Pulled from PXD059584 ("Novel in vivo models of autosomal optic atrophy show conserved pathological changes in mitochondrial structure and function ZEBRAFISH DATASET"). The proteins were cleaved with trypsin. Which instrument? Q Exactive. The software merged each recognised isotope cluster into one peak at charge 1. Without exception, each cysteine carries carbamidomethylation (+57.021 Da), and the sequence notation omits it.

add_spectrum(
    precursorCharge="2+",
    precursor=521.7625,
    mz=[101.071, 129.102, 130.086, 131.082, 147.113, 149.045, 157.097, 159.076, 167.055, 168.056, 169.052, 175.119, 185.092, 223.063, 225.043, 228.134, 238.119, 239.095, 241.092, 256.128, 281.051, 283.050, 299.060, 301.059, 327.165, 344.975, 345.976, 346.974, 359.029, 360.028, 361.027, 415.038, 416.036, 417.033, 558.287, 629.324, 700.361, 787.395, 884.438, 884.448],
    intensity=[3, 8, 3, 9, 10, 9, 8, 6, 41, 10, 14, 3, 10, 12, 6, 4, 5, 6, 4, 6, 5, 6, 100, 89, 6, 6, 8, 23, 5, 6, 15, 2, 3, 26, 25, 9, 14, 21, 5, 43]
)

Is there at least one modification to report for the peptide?
None to report.

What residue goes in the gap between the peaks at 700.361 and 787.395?
The spacing of 87.034 matches serine (S), whose residue mass is 87.032.

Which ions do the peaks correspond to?
129.102 [y1-18], 130.086 [y1-17], 131.082 [a2], 147.113 [y1], 159.076 [b2], 228.134 [a3], 238.119 [b3-18], 256.128 [b3], 327.165 [internal APSA], 558.287 [y5], 629.324 [y6], 700.361 [y7], 787.395 [y8], 884.448 [y9]

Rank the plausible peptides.
1. SAPSAAPANEK | firm, 99%

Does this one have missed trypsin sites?
None were missed.

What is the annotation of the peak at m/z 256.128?
m/z 256.128: b3, the first 3 residues (SAP), charge 1+.